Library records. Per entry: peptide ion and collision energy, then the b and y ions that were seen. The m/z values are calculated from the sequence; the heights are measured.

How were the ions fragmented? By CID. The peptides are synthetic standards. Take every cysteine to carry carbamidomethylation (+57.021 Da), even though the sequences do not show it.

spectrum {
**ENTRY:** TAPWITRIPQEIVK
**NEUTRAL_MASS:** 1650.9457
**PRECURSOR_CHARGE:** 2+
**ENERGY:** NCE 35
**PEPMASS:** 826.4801
mass  Rel. Int.  annotation
246.181  1  y2
359.265  5  y3
413.732  1  b7^2+
456.224  4  b4
470.274  4  b8^2+
488.308  6  y4
518.801  1  b9^2+
542.330  2  y9^2+
569.308  4  b5
616.366  6  y5
647.351  26  b11^2+
670.356  3  b6
703.893  12  b12^2+
713.419  36  y6
740.438  100  y12^2+
753.427  13  b13^2+
775.956  12  y13^2+
939.541  44  b8
982.604  5  y8
1036.594  2  b9
1083.652  10  y9
1164.652  7  b10
1196.736  4  y10
1293.695  14  b11
1382.815  2  y11
1406.779  16  b12
1479.868  3  y12
1505.848  10  b13
}

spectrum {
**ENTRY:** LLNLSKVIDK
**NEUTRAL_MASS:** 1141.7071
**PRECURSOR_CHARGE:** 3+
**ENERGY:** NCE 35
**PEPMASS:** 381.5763
mass  Rel. Int.  annotation
147.113  2  y1
188.116  1  y3^2+
227.175  9  b2
237.650  1  y4^2+
262.140  1  y2
301.697  1  y5^2+
335.218  1  b6^2+
341.218  1  b3
345.213  2  y6^2+
375.224  4  y3
401.755  4  y7^2+
441.295  1  b8^2+
454.302  1  b4
458.777  100  y8^2+
474.292  3  y4
498.808  1  b9^2+
515.319  33  y9^2+
541.334  1  b5
602.387  1  y5
669.429  1  b6
689.419  3  y6
768.498  1  b7
802.503  1  y7
881.582  1  b8
}

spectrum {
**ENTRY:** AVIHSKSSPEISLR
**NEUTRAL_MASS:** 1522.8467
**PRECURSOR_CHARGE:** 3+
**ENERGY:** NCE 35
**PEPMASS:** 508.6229
mass  Rel. Int.  annotation
171.113  7  b2
175.119  2  y1
211.132  1  b4^2+
284.197  3  b3
288.203  1  y2
309.184  1  y5^2+
318.695  1  b6^2+
357.711  51  y6^2+
362.211  1  b7^2+
375.235  13  y3
401.227  4  y7^2+
405.727  5  b8^2+
421.256  11  b4
454.253  6  b9^2+
488.319  26  y4
518.775  6  b10^2+
552.306  29  y10^2+
575.317  6  b11^2+
617.362  12  y5
620.836  100  y11^2+
636.383  4  b6
675.375  2  b13^2+
677.378  72  y12^2+
714.414  17  y6
723.415  2  b7
726.912  2  y13^2+
801.446  4  y7
810.447  9  b8
888.479  9  y8
907.500  1  b9
1016.573  3  y9
1036.542  1  b10
1103.605  3  y10
1149.626  1  b11
1240.664  1  y11
}

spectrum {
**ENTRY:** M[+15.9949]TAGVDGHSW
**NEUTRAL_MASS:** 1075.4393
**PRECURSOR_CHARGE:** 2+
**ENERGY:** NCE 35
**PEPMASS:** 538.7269
mass  Rel. Int.  annotation
205.097  38  y1
249.090  65  b2
292.129  19  y2
301.122  1  y5^2+
320.127  23  b3
350.656  2  y6^2+
377.149  8  b4
379.167  1  y7^2+
393.166  3  b8^2+
414.685  4  y8^2+
429.188  3  y3
436.682  23  b9^2+
465.209  3  y9^2+
476.217  23  b5
486.210  32  y4
591.244  12  b6
601.237  77  y5
648.266  1  b7
700.305  17  y6
757.326  100  y7
785.325  13  b8
828.363  65  y8
872.357  32  b9
929.411  5  y9
}

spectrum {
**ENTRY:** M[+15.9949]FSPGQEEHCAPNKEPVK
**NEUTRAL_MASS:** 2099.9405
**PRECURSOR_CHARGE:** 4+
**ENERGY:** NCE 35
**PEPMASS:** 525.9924
mass  Rel. Int.  annotation
147.113  1  y1
172.121  1  y3^2+
246.181  1  y2
271.161  1  y7^3+
295.111  20  b2
300.689  1  y5^2+
343.234  8  y3
348.183  1  y9^3+
382.143  8  b3
393.869  3  y10^3+
406.237  3  y7^2+
436.884  5  y11^3+
441.756  1  y8^2+
472.277  3  y4
479.196  1  b4
479.898  7  y12^3+
522.584  1  y13^3+
530.214  1  b9^2+
536.217  1  b5
541.591  8  y14^3+
543.898  1  b14^3+
586.912  4  b15^3+
590.301  9  y10^2+
600.372  2  y5
602.953  100  y16^3+
619.263  6  b16^3+
645.748  9  b11^2+
652.286  19  b17^3+
664.276  2  b6
694.274  1  b12^2+
714.414  1  y6
719.343  8  y12^2+
751.295  1  b13^2+
793.319  2  b7
811.467  5  y7
811.883  5  y14^2+
860.410  4  y15^2+
879.864  1  b15^2+
882.504  1  y8
922.361  1  b8
1042.535  1  y9
1179.594  1  y10
}

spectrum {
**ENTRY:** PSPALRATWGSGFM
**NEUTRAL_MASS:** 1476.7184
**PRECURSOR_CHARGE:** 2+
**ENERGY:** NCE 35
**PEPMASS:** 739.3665
mass  Rel. Int.  annotation
282.145  2  b3
297.127  4  y2
347.206  1  b7^2+
353.182  5  b4
354.148  3  y3
441.180  3  y4
466.266  5  b5
490.769  4  b9^2+
498.202  11  y5
506.737  2  y9^2+
519.280  3  b10^2+
562.796  10  b11^2+
563.279  10  y10^2+
591.307  14  b12^2+
622.367  21  b6
647.324  100  y12^2+
664.841  28  b13^2+
684.281  33  y6
690.840  9  y13^2+
693.404  25  b7
785.329  13  y7
794.452  19  b8
856.366  5  y8
980.531  29  b9
1012.467  11  y9
1037.553  9  b10
1124.585  4  b11
1125.551  8  y10
1181.606  5  b12
1196.588  3  y11
1293.641  23  y12
1328.675  1  b13
1380.673  1  y13
}

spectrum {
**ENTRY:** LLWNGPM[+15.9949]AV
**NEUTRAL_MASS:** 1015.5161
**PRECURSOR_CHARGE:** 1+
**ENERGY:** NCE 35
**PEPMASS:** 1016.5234
mass  Rel. Int.  annotation
336.159  1  y3
413.255  1  b3
433.212  42  y4
490.233  41  y5
527.298  4  b4
584.319  6  b5
604.276  57  y6
681.372  1  b6
790.355  100  y7
828.407  9  b7
899.444  57  b8
903.439  4  y8
}

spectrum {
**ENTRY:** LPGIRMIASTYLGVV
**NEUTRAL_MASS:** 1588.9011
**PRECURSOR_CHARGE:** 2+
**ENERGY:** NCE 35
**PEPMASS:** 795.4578
mass  Rel. Int.  annotation
268.166  1  b3
274.176  1  y3
381.250  1  b4
387.260  3  y4
391.241  1  b7^2+
470.276  1  b9^2+
520.800  1  b10^2+
537.351  3  b5
550.324  4  y5
602.331  16  b11^2+
605.337  1  y11^2+
651.371  3  y6
658.873  21  b12^2+
668.391  8  b6
687.384  30  b13^2+
690.389  1  y13^2+
736.918  100  b14^2+
738.403  8  y7
781.475  9  b7
809.440  1  y8
852.512  12  b8
922.524  1  y9
939.544  6  b9
1040.592  7  b10
1053.565  1  y10
1203.655  13  b11
1209.666  1  y11
1316.740  8  b12
1322.750  1  y12
1373.761  6  b13
1379.771  1  y13
1476.824  1  y14
}

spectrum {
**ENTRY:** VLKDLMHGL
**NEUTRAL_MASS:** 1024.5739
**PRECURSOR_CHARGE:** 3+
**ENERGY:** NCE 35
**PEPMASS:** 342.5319
mass  Rel. Int.  annotation
132.102  7  y1
171.131  1  b3^2+
189.123  2  y2
213.160  5  b2
229.115  5  y4^2+
285.186  4  b5^2+
285.657  4  y5^2+
326.182  6  y3
343.171  1  y6^2+
350.707  1  b6^2+
407.218  40  y7^2+
419.236  2  b7^2+
447.747  3  b8^2+
456.282  1  b4
463.760  100  y8^2+
569.366  1  b5
570.307  2  y5
685.334  3  y6
700.406  1  b6
}

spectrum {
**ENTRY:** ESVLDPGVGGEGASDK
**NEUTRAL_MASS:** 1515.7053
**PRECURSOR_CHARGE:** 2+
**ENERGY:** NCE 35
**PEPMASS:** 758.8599
mass  Rel. Int.  annotation
217.082  1  b2
262.140  1  y2
316.150  3  b3
349.172  2  y3
410.196  1  y9^2+
420.209  1  y4
429.234  3  b4
477.230  3  y5
487.233  8  y11^2+
544.261  24  b5
601.288  6  y13^2+
606.273  1  y6
641.314  1  b6
650.823  5  y14^2+
663.294  3  y7
694.339  2  y15^2+
698.336  2  b7
720.316  22  y8
797.404  11  b8
819.384  4  y9
854.425  1  b9
876.406  2  y10
911.447  1  b10
973.458  100  y11
1040.490  1  b11
1088.485  28  y12
1097.511  1  b12
1168.548  2  b13
1201.570  8  y13
1255.580  1  b14
1300.638  1  y14
1370.607  2  b15
1387.670  1  y15
}

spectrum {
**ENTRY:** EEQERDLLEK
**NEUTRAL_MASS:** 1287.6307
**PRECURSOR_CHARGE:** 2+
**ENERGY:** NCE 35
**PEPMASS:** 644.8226
mass  Rel. Int.  annotation
259.092  7  b2
276.155  24  y2
336.651  1  b5^2+
387.151  5  b3
387.229  5  y6^2+
389.239  16  y3
394.164  1  b6^2+
450.707  1  b7^2+
451.751  1  y7^2+
502.324  73  y4
507.249  18  b8^2+
515.780  50  y8^2+
516.194  50  b4
571.770  10  b9^2+
580.301  47  y9^2+
617.350  13  y5
672.295  12  b5
773.452  22  y6
787.322  73  b6
900.406  38  b7
902.494  10  y7
1013.490  98  b8
1030.553  6  y8
1142.532  100  b9
1159.595  3  y9
}

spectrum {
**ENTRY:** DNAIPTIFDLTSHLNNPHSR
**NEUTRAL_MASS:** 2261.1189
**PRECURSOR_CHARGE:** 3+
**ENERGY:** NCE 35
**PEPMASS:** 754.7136
mass  Rel. Int.  annotation
230.077  2  b2
262.151  1  y2
301.114  6  b3
362.678  1  y6^2+
399.210  1  y3
414.198  5  b4
419.220  1  y7^2+
496.263  1  y4
511.251  1  b5
531.265  1  y9^2+
610.306  1  y5
612.299  1  b6
638.331  1  y11^2+
695.845  1  y12^2+
713.354  1  b13^2+
724.349  1  y6
725.383  1  b7
769.379  1  y13^2+
769.896  1  b14^2+
825.921  1  y14^2+
837.433  1  y7
876.445  1  y15^2+
883.939  1  b16^2+
924.971  100  y16^2+
932.465  1  b17^2+
974.492  1  y8
981.513  8  y17^2+
987.478  1  b9
1000.995  1  b18^2+
1017.032  6  y18^2+
1044.511  1  b19^2+
1061.524  1  y9
1100.562  1  b10
1162.571  1  y10
1201.610  1  b11
1275.655  1  y11
1288.642  1  b12
1425.701  1  b13
1652.828  1  b15
1766.871  1  b16
}

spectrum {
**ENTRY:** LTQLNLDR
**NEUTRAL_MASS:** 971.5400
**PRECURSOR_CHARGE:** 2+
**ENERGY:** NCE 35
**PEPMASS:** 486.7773
mass  Rel. Int.  annotation
175.119  17  y1
215.139  31  b2
259.140  5  y4^2+
290.146  30  y2
315.682  3  y5^2+
343.198  25  b3
379.711  74  y6^2+
403.230  28  y3
430.235  39  y7^2+
456.282  40  b4
517.273  80  y4
570.325  8  b5
630.357  86  y5
683.409  8  b6
758.416  100  y6
798.436  16  b7
859.463  16  y7
}